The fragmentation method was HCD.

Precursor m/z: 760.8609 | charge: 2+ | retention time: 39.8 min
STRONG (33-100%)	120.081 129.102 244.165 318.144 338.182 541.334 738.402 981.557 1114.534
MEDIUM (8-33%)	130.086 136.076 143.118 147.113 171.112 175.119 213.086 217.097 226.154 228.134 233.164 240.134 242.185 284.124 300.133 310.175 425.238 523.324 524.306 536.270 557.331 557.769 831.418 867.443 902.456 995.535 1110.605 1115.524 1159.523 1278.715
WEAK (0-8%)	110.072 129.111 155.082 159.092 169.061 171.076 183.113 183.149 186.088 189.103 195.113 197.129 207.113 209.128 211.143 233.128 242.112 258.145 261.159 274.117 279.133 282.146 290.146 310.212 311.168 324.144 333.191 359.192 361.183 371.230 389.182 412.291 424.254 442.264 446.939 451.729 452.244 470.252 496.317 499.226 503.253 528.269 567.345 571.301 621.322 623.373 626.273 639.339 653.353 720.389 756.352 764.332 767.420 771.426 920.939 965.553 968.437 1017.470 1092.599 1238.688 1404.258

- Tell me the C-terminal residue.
  Lysine, K.

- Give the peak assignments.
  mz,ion
110.072,immonium H
120.081,immonium F
129.102,y1-H2O
130.086,y1-NH3
136.076,immonium Y
147.113,y1
159.092,immonium W
207.113,a2
217.097,b2-H2O
284.124,internal APD
318.144,b3-H2O
333.191,y2
389.182,b4-H2O
451.729,y7++
452.244,y3-H2O
470.252,y3
557.769,y9++
571.301,y4
831.418,y6
902.456,y7
1017.470,y8
1114.534,y9

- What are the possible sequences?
  1) FSTAPDAPYTHWK: 0.99

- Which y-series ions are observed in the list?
  y1, y2, y3, y4, y6, y7, y8 and y9.